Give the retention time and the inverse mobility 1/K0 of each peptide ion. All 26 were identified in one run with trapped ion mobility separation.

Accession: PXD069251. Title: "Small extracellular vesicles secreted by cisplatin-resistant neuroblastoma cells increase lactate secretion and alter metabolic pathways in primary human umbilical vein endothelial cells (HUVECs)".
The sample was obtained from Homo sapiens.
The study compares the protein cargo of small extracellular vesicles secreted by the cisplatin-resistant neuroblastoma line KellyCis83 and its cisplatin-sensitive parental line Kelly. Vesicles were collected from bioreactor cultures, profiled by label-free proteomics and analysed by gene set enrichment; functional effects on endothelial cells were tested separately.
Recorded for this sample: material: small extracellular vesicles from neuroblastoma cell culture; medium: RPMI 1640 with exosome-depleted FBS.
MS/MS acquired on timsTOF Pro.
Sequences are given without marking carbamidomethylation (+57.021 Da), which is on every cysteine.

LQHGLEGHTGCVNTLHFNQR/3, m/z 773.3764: 17.9 min, 1/K0 1.032
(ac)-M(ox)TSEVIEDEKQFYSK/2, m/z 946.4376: 32.1 min, 1/K0 1.193
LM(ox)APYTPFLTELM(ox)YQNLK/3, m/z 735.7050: 51.4 min, 1/K0 1.027
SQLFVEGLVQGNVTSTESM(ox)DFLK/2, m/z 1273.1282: 48.9 min, 1/K0 1.315
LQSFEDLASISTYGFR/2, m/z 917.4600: 48.8 min, 1/K0 1.117
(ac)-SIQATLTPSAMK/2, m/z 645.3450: 28.4 min, 1/K0 0.946
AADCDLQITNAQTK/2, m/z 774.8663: 19.1 min, 1/K0 1.003
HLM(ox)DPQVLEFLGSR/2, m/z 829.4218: 38.6 min, 1/K0 1.069
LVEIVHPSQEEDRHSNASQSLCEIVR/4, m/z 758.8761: 27.2 min, 1/K0 0.924
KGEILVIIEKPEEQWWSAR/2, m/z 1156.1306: 42.5 min, 1/K0 1.289
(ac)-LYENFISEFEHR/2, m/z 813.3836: 48.9 min, 1/K0 1.079
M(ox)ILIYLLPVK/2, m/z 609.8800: 49.8 min, 1/K0 0.930
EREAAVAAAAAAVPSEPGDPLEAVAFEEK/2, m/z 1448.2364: 42.7 min, 1/K0 1.382
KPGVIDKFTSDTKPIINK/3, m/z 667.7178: 22.8 min, 1/K0 0.857
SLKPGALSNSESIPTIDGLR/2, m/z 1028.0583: 34.5 min, 1/K0 1.189
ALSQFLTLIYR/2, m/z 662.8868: 52.5 min, 1/K0 0.973
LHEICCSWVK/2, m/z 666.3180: 21.3 min, 1/K0 0.959
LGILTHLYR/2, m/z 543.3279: 29.4 min, 1/K0 0.912
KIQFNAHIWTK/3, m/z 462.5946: 23.8 min, 1/K0 0.789
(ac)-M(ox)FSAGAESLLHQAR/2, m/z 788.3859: 36.2 min, 1/K0 1.109
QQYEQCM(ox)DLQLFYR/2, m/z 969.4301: 36.1 min, 1/K0 1.140
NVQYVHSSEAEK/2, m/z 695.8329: 9.7 min, 1/K0 0.978
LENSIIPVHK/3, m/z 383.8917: 20.3 min, 1/K0 0.718
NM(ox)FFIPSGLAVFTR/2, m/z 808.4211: 52.6 min, 1/K0 1.039
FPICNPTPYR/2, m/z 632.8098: 28.3 min, 1/K0 0.919
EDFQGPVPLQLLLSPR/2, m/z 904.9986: 55.3 min, 1/K0 1.127